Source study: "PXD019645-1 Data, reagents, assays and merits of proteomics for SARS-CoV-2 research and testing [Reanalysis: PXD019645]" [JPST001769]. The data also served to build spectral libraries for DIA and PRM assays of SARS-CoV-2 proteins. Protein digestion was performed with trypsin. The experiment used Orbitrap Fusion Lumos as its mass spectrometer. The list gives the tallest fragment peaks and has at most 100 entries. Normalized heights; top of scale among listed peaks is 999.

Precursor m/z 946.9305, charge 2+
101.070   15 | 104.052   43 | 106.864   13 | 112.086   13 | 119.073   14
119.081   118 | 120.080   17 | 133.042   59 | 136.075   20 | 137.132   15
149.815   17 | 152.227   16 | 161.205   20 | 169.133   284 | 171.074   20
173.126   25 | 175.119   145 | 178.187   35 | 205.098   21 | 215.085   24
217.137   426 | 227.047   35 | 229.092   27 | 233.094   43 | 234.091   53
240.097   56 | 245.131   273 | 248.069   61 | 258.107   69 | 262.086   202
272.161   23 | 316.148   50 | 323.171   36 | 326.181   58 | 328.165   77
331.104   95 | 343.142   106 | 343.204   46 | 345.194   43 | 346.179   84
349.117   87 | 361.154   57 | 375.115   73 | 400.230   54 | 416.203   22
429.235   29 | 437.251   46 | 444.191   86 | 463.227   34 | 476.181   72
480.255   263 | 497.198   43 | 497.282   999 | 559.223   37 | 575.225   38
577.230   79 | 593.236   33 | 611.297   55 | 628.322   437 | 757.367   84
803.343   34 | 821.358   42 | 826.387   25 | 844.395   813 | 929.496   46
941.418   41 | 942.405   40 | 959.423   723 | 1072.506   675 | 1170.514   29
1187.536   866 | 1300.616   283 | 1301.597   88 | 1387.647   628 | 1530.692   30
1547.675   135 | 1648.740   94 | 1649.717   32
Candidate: LMTC(cam)SLDLDSEMPGPAR
Assignment confidence: high, 99%
Modifications: carbamidomethylation on C4
Calculated mass: 1891.8478 Da
Mass error: -0.7 ppm
Intensity explained: 85%
Backbone bonds with an ion: 14 of 16
Neutral mass: 1891.846 Da
Residues the ladder does not order: L1-M2, P15-A16
Ions assigned: y5 (497.28), y11 (1187.54), y8 (844.40), y9 (959.42), y10 (1072.51), y13 (1387.65), y6 (628.32), a2 (217.14), y12 (1300.62), b2 (245.13), y5-NH3 (480.26), internal-TC(cam) (262.09), y1 (175.12), y14 (1547.68), internal-C(cam)SL-H2O (343.14), internal-TC(cam)S-H2O (331.10), y15 (1648.74), internal-TC(cam)S (349.12), y7 (757.37), b3 (346.18), b3-H2O (328.17), internal-C(cam)SLD (476.18), internal-C(cam)S (248.07), immonium C(cam) (133.04), y3-NH3 (326.18), internal-C(cam)SL (361.15), y6-NH3 (611.30), y4 (400.23), internal-TC(cam)-CO (234.09), internal-SLD (316.15), y3 (343.20), immonium M (104.05), internal-MT (233.09), b7 (821.36), y9-H2O (941.42), y9-NH3 (942.41), b5-H2O (575.23), internal-PGPA (323.17), b7-H2O (803.34), b5 (593.24), y11-NH3 (1170.51), internal-SLDL (429.24), y8-H2O (826.39), internal-MT-H2O (215.09), internal-MT-CO (205.10), immonium R-NH3 (112.09)